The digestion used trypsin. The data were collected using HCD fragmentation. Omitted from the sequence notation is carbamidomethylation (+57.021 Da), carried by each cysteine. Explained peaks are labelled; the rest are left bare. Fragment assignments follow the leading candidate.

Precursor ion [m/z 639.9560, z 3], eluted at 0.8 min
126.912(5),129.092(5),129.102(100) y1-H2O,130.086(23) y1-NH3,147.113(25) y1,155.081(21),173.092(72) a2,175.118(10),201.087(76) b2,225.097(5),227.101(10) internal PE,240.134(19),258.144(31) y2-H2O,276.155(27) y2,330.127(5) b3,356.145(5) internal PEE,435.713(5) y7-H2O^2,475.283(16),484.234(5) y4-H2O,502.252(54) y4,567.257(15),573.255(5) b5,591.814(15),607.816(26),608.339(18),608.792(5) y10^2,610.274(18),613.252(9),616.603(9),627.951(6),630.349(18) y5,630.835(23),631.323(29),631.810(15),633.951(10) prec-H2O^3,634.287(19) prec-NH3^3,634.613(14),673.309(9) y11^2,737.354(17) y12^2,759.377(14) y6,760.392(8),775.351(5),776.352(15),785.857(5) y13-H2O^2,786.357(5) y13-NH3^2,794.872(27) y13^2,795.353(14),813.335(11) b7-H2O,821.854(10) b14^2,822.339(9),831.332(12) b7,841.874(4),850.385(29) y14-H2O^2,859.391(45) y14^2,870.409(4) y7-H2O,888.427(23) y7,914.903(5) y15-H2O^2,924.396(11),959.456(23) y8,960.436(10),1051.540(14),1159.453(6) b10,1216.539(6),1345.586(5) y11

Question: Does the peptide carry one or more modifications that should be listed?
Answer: Negative.

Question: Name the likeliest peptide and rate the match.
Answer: AEEDKEEQAEEKPEEK, probability 99%